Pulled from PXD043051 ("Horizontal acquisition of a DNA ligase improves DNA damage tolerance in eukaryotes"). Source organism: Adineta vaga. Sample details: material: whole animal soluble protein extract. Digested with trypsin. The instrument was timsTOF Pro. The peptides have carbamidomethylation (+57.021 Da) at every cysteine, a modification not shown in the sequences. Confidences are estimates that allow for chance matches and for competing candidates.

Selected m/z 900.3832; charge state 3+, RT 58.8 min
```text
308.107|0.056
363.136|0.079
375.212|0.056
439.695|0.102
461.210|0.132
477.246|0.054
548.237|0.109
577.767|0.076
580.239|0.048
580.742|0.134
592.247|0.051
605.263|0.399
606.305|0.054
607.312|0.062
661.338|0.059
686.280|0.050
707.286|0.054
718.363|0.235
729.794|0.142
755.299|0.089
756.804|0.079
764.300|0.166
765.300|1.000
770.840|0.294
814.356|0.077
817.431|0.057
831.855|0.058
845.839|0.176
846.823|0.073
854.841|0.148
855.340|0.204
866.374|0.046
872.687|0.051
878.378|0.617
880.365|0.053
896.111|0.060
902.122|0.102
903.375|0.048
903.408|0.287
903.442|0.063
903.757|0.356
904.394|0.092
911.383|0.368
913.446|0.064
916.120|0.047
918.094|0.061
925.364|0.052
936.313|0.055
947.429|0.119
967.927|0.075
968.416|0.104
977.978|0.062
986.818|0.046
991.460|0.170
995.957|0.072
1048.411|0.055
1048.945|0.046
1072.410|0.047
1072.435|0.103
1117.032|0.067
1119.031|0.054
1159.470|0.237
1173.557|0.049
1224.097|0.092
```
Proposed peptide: HEPLQCCFSPDSSYILCGSGDNR, near certain
Modified residues: only the fixed ones; Calculated monoisotopic mass: 2698.1210 Da; Precursor mass error: +2.5 ppm; Bond coverage: 13 of 22; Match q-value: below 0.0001; Order taken from the database: H1-L4, Q5-C7, P10-D11, G20-R23
Ions assigned: int. CF (308.107), y(8)(2+) (439.695), y(4) (461.210), b(4) (477.246), y(5) (548.237), y(10)(2+) (577.767), b(9)(2+) (580.239), y(6) (605.263), b(11)(2+) (686.280), b(12)(2+) (729.794), b(13)-18(2+) (764.300), y(7) (765.300), y(14)(2+) (770.840), y(15)(2+) (814.356), b(14)-18(2+) (845.839), b(14)(2+) (854.841), b(14)(2+) M+1 (855.340), y(8) (878.378), b(15)(2+) (911.383), b(7) (925.364), b(16)(2+) (967.927), y(9) (991.460), b(8) (1072.435), b(9) (1159.470)